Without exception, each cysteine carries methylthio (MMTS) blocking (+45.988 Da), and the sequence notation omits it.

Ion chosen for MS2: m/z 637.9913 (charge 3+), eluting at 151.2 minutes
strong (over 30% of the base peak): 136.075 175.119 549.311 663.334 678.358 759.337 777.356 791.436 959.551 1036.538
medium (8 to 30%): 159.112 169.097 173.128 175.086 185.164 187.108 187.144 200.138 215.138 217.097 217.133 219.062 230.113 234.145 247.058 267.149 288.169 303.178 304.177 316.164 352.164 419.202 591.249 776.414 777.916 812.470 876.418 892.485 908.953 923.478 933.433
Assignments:
  175.119 y1 +R
  549.311 y4 +NIF
  678.358 y5 +E
  791.436 y6 +L
  892.485 y7 +T
  1036.538 y9 +GS
  304.177 b2 +FR
  419.202 b3 +N(deam)
  591.249 b5 +GD
  777.356 b7 +VS
  876.418 b8 +V
  933.433 b9 +G
  759.337 b7-H2O
  159.112 internal VS-CO
  169.097 internal VS-H2O
  187.108 internal VS
  187.144 internal TL-CO
  215.138 internal TL
Potential peptides:
- FRN(deam)GDVSVGSTLENIFR (prob. 98%)
Modified residues: deamidation on N3
Mass error: +1.8 ppm
Bond coverage: 11 of 16
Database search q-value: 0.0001
Protein: Peptidyl-prolyl cis-trans isomerase CPR4 (CPR4, P25334)
Residues: 247-263
Taxon: Saccharomyces cerevisiae
Residues whose order the peaks leave open: F1-R2, G4-D5, V6-S7, N14-F16

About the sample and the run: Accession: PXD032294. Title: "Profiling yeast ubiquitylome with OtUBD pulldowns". Species: Saccharomyces cerevisiae. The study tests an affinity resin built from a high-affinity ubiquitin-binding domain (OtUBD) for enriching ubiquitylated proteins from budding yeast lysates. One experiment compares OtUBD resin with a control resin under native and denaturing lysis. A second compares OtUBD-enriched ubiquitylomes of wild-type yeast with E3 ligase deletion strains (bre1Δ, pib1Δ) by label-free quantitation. The sample: material: whole cell lysate, affinity pulldown eluate; medium: YPD; time: mid-exponential phase. Digest: trypsin. The instrument used was Q Exactive.